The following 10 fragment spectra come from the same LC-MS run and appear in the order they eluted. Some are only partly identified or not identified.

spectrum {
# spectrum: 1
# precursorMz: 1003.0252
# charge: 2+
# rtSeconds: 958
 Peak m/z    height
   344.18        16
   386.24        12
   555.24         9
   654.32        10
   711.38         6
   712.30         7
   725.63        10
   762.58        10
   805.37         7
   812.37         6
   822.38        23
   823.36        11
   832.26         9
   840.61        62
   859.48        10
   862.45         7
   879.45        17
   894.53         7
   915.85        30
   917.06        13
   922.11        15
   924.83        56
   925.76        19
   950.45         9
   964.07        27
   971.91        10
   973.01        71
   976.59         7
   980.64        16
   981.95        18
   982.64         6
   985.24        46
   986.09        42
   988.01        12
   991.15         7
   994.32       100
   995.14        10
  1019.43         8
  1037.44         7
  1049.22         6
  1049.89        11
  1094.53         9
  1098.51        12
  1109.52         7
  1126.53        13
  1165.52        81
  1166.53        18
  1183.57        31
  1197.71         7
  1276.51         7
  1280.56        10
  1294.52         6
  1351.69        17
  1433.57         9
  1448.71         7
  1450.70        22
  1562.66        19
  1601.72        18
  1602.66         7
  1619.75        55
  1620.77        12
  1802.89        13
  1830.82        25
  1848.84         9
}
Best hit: [+229.1629]-RGPNGEAGSAGPP[+15.9949]GPP[+15.9949]GLR, 0.70
Annotated peaks:
b1 386.24
y5 555.24
b4 654.32
b5 711.38
y8-17 805.37
a6 812.37
y8 or b6-18 822.38
b6 840.61
b17^2 859.48
y9-17 862.45
y9 879.45
b7-17 894.53
y10 or b8-18 950.45
precursor-18^2 994.32
y11-18 1019.43
y12 1094.53
a10 1098.51
b10-17 1109.52
b10 1126.53
y13 1165.52
b11 1183.57
y14-18 1276.51
b12 1280.56
y14 1294.52
y15 1351.69
b14-17 1433.57
y16-17 1448.71
b14 1450.70
y17 1562.66
y18-18 1601.72
y18 1619.75
y18+i 1620.77
a18 1802.89
b18 1830.82

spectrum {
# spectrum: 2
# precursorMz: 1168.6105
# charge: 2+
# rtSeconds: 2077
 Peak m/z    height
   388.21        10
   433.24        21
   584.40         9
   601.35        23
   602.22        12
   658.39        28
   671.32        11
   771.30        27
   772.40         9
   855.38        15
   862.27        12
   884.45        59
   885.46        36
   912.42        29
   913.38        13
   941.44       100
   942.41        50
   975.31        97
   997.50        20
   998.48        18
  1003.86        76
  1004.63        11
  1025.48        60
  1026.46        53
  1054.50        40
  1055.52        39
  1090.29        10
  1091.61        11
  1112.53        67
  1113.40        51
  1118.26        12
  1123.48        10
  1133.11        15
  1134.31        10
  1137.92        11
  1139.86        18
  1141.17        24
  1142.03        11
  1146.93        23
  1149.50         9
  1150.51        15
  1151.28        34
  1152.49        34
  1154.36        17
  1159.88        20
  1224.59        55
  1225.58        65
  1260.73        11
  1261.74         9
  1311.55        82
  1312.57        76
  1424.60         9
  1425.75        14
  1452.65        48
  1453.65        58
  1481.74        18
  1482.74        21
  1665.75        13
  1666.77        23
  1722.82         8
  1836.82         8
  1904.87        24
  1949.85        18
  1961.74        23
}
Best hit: [+229.1629]-TGP[+15.9949]P[+15.9949]GPSGISGP[+15.9949]P[+15.9949]GP[+15.9949]P[+15.9949]GPAGK[+229.1629], 0.70
Annotated peaks:
b2 388.21
y2 433.24
y10^2 584.40
y4 601.35
y4+i 602.22
y5 658.39
b5 671.32
y6 771.30
y6+i 772.40
b7 855.38
y7 884.45
y7+i 885.46
b8 912.42
b8+i 913.38
y8 941.44
y8+i 942.41
y19^2 975.31
a9 997.50
y20^2 1003.86
b9 1025.48
y9 1054.50
b10 1112.53
b10+i 1113.40
y10-18 1149.50
y10-17 1150.51
precursor-18^2 1159.88
y11 1224.59
y12 1311.55
y12+i 1312.57
y13 1424.60
b14 1452.65
y14 1481.74
y16 1665.75
y17 1722.82

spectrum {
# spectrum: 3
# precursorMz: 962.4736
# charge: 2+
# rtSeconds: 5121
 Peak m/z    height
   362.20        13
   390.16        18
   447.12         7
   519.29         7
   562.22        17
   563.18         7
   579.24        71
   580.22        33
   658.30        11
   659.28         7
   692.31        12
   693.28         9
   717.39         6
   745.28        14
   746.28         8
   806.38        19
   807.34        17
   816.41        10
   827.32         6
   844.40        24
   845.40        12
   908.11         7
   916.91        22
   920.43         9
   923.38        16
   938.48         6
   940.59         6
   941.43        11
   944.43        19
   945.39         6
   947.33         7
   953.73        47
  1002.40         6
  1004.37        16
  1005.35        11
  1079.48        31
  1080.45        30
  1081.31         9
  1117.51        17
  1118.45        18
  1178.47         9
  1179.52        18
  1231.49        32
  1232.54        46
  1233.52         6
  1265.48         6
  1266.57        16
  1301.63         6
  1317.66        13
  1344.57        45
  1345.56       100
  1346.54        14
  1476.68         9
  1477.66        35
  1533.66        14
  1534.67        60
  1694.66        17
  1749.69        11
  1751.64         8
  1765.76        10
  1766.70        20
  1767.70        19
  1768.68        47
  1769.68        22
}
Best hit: [+229.1629]-C[+57.0215]GPNSVC[+57.0215]IN[+0.9840]LPGSYR, 0.80
Annotated peaks:
a1 362.20
b1 390.16
b2 447.12
y5-17 562.22
y5-17+i 563.18
y5 579.24
y5+i 580.22
b4 658.30
y6 692.31
a5 717.39
b5 745.28
b5+i 746.28
y7 807.34
a6 816.41
b6-17 827.32
b6 844.40
b6+i 845.40
y8 920.43
precursor-18^2 953.73
b7 1004.37
b7+i 1005.35
y9 1080.45
y9+i 1081.31
b8 1117.51
y10 1179.52
b9 1232.54
b9+i 1233.52
y11 1266.57
b10 1345.56
b10+i 1346.54
y13 1477.66
y14 1534.67
b14 1749.69

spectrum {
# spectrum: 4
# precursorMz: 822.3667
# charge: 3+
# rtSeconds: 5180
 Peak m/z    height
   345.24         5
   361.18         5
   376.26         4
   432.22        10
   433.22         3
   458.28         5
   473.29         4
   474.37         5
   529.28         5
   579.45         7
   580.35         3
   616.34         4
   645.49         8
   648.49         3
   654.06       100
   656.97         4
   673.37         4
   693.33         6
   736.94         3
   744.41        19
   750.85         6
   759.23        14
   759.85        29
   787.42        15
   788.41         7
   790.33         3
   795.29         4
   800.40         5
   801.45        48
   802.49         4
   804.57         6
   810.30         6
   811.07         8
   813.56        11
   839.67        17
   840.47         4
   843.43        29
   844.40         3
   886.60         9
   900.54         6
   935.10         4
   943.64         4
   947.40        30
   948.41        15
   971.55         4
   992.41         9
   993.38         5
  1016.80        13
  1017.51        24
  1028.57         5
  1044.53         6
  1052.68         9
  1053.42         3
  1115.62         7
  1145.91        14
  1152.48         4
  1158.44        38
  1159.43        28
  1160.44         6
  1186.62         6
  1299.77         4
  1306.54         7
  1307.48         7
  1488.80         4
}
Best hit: [+229.1629]-AGDWQC[+57.0215]PNPGC[+57.0215]GNQNFAWR as its M+1 isotope, 0.55; or [+229.1629]-AGDWQC[+57.0215]PN[+0.9840]PGC[+57.0215]GNQNFAWR, 0.30
The extra dalton could be deamidation or an isotope peak.
Annotated peaks, assuming the first:
y2 361.18
y3 432.22
y3+i 433.22
b3 473.29
y11^2 654.06
b10^2 656.97
y5 693.33
b11^2 736.94
y13^2 759.23
b5 787.42
b5+i 788.41
b13-18^2 813.56
y14^2 839.67
b14^2 886.60
b6 947.40
b6+i 948.41
y8 992.41
y8+i 993.38
b16^2 1016.80
b7 1044.53
b17^2 1052.68
b18^2 1145.91
y9 1152.48
b8 1158.44
b8+i 1159.43
y11 1306.54
y11+i 1307.48

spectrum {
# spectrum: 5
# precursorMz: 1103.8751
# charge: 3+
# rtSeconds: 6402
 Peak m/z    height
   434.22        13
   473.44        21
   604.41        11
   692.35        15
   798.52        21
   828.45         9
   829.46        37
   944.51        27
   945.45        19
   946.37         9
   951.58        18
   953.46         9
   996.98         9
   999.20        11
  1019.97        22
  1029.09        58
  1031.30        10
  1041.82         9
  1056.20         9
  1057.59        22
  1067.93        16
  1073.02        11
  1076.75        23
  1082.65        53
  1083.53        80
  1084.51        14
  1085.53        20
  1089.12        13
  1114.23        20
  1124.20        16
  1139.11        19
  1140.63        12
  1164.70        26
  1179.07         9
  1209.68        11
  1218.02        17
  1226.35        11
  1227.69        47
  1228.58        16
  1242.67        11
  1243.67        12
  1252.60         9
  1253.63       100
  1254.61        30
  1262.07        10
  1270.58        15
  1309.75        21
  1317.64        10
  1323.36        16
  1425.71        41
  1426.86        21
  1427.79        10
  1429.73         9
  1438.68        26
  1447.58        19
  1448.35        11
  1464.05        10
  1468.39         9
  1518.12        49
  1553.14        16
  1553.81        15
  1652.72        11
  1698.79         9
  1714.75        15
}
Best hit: [+229.1629]-GFP[+15.9949]GPP[+15.9949]GPDGLP[+15.9949]GSM[+15.9949]GP[+15.9949]PGTPSVDHGFLVTR, 0.25; or [+229.1629]-GFP[+15.9949]GPPGP[+15.9949]DGLP[+15.9949]GSM[+15.9949]GPP[+15.9949]GTPSVDHGFLVTR, 0.10
Localization is not certain.
Annotated peaks, assuming the first:
b2 434.22
b4 604.41
y6 692.35
y15^2 798.52
y7 829.46
y8 944.51
y8+i 945.45
y20-18^2 1019.97
y20^2 1029.09
b9 1083.53
b9+i 1084.51
y21^2 1085.53
y22^2 1114.23
b10 1140.63
y11-18 1209.68
y11 1227.69
y11+i 1228.58
b11 1253.63
b11+i 1254.61
b25^2 1309.75
y29-18^2 1429.73
y29^2 1438.68
b28^2 1468.39
b29^2 1518.12
y16 1652.72
b16 1714.75

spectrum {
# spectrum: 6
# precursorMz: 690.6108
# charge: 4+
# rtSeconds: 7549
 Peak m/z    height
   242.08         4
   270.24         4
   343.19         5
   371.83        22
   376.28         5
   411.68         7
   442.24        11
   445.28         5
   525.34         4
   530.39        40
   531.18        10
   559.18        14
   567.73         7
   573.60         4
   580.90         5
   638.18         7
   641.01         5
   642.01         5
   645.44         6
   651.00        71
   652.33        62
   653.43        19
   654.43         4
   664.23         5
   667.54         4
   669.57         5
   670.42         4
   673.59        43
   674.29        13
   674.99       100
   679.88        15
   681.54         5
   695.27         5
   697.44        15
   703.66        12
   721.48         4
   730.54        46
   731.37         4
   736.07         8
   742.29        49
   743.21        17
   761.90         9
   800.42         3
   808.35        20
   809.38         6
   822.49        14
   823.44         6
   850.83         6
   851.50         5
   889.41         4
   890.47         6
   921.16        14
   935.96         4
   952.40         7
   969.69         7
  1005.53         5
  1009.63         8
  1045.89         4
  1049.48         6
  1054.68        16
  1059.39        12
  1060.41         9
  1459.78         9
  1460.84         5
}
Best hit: [+229.1629]-IVPLP[+15.9949]GPP[+15.9949]GAEGLPGSP[+15.9949]GFP[+15.9949]GPQGDR, 0.70
Annotated peaks:
b1 343.19
y7^2 371.83
b2 442.24
y8^2 445.28
y10^2 530.39
y13^2 651.00
b4 652.33
b4+i 653.43
b13-18^2 721.48
b13^2 730.54
y15^2 736.07
y7 742.29
y7+i 743.21
y16^2 800.42
b6 822.49
b6+i 823.44
b16^2 850.83
y8 889.41
y19^2 921.16
b18^2 935.96
y20^2 969.69
b19^2 1009.63
y22^2 1054.68
y10 1059.39
y10+i 1060.41
b13 1459.78
b13+i 1460.84

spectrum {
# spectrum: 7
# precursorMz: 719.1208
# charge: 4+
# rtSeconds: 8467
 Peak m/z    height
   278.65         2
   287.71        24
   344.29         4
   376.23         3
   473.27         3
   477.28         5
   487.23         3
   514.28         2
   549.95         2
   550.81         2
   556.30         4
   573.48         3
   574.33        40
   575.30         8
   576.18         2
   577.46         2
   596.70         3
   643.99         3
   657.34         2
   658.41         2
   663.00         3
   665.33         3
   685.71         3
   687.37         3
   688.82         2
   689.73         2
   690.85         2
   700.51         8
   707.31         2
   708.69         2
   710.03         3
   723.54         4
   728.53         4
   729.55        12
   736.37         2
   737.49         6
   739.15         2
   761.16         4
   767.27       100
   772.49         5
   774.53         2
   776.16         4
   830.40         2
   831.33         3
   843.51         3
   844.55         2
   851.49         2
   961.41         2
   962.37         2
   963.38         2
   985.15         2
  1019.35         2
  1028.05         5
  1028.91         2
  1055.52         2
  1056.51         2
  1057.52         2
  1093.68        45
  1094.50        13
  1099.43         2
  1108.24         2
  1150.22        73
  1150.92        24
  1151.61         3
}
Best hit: [+229.1629]-NGLPYFSYDLGSGDTHTMIPTK[+229.1629] as its M+1 isotope, 0.99
Mods: a TMT 6/10/11-plex tag on the N-terminus and a TMT 6/10/11-plex tag on K22
Annotated peaks:
y3^2 287.71
y1 376.23
y2 477.28
y3-18 556.30
y3 574.33
y3+i 575.30
y10^2 665.33
y4 687.37
y12^2 737.49
b12^2 772.49
y14^2 851.49
b17^2 1028.05
y7 1056.51
b18^2 1093.68
b19^2 1150.22

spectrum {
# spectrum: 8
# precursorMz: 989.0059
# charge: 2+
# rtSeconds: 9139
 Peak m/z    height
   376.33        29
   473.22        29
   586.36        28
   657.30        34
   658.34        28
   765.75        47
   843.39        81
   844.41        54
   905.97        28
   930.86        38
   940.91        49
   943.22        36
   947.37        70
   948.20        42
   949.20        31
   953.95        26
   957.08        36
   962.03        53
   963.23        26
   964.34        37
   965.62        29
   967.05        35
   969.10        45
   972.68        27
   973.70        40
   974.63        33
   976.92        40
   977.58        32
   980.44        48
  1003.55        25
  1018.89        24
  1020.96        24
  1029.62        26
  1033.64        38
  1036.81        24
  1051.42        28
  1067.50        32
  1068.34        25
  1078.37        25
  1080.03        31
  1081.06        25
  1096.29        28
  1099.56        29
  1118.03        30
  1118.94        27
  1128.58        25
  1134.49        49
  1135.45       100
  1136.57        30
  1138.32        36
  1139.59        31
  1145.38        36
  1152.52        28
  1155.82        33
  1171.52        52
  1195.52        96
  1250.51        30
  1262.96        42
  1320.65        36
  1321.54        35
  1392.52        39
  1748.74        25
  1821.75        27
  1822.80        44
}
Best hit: unassigned

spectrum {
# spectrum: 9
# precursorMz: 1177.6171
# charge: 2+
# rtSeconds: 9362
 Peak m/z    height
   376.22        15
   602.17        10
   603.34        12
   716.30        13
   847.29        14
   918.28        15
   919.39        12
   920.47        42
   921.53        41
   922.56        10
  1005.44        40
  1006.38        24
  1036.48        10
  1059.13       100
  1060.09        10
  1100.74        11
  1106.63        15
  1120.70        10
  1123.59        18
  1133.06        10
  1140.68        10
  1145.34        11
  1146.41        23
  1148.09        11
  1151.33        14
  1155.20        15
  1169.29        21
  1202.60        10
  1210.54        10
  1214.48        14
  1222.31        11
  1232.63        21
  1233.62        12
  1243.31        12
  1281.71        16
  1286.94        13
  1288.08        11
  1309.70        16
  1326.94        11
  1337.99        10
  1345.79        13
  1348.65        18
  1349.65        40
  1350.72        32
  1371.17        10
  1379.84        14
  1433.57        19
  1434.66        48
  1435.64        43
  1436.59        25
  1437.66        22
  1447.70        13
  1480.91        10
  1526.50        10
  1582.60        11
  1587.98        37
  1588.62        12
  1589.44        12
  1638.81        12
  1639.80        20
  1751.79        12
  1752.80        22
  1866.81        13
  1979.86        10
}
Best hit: no peptide assigned

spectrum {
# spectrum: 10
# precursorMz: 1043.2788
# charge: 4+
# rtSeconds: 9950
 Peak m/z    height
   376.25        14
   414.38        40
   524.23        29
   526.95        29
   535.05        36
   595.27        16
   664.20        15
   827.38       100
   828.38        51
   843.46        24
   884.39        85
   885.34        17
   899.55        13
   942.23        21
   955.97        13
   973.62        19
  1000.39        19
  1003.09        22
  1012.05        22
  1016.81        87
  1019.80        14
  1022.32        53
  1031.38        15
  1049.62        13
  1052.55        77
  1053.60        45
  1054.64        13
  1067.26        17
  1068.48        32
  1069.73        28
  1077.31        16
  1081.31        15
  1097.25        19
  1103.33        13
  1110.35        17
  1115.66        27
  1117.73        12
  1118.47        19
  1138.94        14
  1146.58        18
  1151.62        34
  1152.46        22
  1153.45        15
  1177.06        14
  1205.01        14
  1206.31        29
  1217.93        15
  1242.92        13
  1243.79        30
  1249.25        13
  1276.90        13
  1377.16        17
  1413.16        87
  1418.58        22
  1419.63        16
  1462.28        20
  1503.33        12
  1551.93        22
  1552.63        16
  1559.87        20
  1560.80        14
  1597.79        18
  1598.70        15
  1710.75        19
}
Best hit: [+229.1629]-TGDAGPVGPP[+15.9949]GPP[+15.9949]GPP[+15.9949]GP[+15.9949]PGPPSAGFDFSFLPQPPQEK[+229.1629], 0.15; or [+229.1629]-TGDAGPVGPP[+15.9949]GP[+15.9949]PGPP[+15.9949]GPP[+15.9949]GPPSAGFDFSFLPQPPQEK[+229.1629], 0.15
Localization is not certain.
Annotated peaks, assuming the first:
y1 376.25
y5^2 or b7^2 414.38
y7^2 526.95
y5 or b7 827.38
b17^2 843.46
b8 884.39
b8+i 885.34
y7 1052.55
y7+i 1053.60
b23^2 1117.73
b11 1151.62
b11+i 1152.46
y24^2 or b28-18^2 1377.16
b14 1418.58
b14+i 1419.63
b30^2 1503.33
b31^2 1559.87

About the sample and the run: The material is from Homo sapiens. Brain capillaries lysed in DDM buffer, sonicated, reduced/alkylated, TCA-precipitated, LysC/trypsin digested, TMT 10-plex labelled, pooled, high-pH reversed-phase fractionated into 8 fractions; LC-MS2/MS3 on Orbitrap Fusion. The protease here was trypsin. The peptide ions were fragmented by CID; the mass spectrometer was Orbitrap Fusion. Fragment m/z values are accurate only to about 0.5.